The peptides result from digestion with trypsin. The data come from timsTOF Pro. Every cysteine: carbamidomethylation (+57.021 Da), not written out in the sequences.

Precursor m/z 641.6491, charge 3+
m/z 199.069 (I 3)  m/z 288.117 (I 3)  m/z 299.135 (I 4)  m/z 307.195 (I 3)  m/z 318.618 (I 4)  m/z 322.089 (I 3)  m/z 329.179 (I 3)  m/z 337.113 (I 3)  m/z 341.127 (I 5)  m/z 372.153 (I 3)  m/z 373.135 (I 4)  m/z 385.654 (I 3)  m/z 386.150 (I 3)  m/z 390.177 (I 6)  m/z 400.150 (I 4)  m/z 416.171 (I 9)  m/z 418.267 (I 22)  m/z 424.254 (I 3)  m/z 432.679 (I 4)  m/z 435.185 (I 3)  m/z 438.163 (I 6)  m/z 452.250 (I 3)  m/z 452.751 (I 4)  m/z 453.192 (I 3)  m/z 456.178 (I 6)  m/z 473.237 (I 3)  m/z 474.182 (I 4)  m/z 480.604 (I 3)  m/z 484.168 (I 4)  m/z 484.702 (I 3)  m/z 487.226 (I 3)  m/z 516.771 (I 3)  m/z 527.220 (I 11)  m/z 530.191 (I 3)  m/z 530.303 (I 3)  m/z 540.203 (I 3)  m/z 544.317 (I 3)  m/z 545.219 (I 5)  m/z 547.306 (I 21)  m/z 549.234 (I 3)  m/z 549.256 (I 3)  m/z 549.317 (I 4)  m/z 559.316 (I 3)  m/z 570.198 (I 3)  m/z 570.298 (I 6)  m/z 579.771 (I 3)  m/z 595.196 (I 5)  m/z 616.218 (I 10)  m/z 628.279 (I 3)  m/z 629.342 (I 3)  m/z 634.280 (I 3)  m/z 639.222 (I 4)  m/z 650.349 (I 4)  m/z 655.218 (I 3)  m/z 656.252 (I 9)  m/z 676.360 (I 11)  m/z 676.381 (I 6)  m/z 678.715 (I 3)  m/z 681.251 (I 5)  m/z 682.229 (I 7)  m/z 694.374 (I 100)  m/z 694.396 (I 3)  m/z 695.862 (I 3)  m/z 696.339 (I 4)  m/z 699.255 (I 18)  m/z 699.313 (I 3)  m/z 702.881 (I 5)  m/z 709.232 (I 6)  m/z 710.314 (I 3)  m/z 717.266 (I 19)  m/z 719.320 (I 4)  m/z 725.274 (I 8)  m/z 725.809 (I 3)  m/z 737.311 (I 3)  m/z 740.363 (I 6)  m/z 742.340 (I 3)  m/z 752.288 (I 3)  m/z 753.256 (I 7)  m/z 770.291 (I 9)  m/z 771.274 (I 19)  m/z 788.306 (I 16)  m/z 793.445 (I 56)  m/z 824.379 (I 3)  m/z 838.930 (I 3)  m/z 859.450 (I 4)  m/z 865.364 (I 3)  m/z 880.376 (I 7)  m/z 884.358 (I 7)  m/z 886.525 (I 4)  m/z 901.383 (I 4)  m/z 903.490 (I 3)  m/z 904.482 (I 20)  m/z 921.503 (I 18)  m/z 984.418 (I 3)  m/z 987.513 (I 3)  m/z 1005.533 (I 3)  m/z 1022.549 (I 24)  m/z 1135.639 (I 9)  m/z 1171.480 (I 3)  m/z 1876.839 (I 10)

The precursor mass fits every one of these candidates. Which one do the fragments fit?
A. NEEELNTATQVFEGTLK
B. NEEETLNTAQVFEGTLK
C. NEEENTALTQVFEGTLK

Choose C, NEEENTALTQVFEGTLK. Per candidate, the matched b and y ions number 8 for A, 6 for B and 12 for C.

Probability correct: 0.99
Peak assignments:
694.374: y6
793.445: y7
1022.549: y9
418.267: y4
547.306: y5
904.482: y8-NH3
771.274: b7-NH3
717.266: b6
921.503: y8
699.255: b6-H2O
788.306: b7
676.360: y6-H2O
616.218: b5
770.291: b7-H2O
1135.639: y10
884.358: b8-NH3
702.881: y13-NH3++
901.383: b8
474.182: int(EENT)
484.168: b4-H2O
373.135: b3
452.751: y8-H2O++ isotope
329.179: int(TQV)
435.185: int(FEGT)
452.250: y8-H2O++
903.490: y8-H2O
288.117: int(EGT)
984.418: b9-H2O
1005.533: y9-NH3
559.316: y10-H2O++